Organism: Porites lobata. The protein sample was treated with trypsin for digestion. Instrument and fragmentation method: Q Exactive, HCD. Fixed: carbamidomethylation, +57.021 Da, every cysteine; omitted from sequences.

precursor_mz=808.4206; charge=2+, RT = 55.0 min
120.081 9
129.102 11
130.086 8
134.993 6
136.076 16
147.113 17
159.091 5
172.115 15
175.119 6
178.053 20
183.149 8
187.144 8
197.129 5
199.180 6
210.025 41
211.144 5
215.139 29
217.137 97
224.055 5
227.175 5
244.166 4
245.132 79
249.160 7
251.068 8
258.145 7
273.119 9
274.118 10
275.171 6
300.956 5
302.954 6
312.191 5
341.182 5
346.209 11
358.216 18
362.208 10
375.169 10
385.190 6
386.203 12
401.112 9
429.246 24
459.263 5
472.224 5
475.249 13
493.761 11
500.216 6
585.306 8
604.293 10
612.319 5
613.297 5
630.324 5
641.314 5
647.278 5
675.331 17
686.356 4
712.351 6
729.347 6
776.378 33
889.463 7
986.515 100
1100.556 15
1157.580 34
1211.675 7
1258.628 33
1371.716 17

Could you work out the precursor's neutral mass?
Mass (neutral) 1614.827 Da, computed as (m/z − 1.00728) × 2.

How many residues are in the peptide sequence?
Residue count: 15.

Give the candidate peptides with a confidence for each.
MILTGNPITAEEAQK, probability 99%

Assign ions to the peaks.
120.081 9 ?
129.102 11 y1-H2O
130.086 8 y1-NH3
134.993 6 ?
136.076 16 ?
147.113 17 y1
159.091 5 ?
172.115 15 ?
175.119 6 ?
178.053 20 ?
183.149 8 int PI-CO
187.144 8 int LT-CO
197.129 5 int LT-H2O
199.180 6 int IL-CO
210.025 41 ?
211.144 5 int PI
215.139 29 int LT
217.137 97 a2
224.055 5 ?
227.175 5 int IL
244.166 4 ?
245.132 79 b2
249.160 7 ?
251.068 8 ?
258.145 7 y2-NH3
273.119 9 int TGN
274.118 10 ?
275.171 6 y2
300.956 5 ?
302.954 6 ?
312.191 5 int PIT
341.182 5 ?
346.209 11 y3
358.216 18 b3
362.208 10 ?
375.169 10 ?
385.190 6 ?
386.203 12 int LTGN
401.112 9 ?
429.246 24 ?
459.263 5 b4
472.224 5 ?
475.249 13 y4
493.761 11 y9^2+
500.216 6 ?
585.306 8 ?
604.293 10 y5
612.319 5 b6-H2O
613.297 5 b6-NH3
630.324 5 b6
641.314 5 int PITAEE
647.278 5 ?
675.331 17 y6
686.356 4 y13^2+
712.351 6 ?
729.347 6 ?
776.378 33 y7
889.463 7 y8
986.515 100 y9
1100.556 15 y10
1157.580 34 y11
1211.675 7 ?
1258.628 33 y12
1371.716 17 y13

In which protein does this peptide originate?
enoyl-CoA hydratase (PLOB_00043426, A0ABN8PKG0), residues 195 to 209.

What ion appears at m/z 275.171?
m/z 275.171 corresponds to y2, i.e. the last 2 residues (QK), charge 1+.

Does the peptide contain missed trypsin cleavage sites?
It has none.

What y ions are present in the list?
y1, y2, y3, y4, y5, y6, y7, y8, y9, y10, y11, y12 and y13.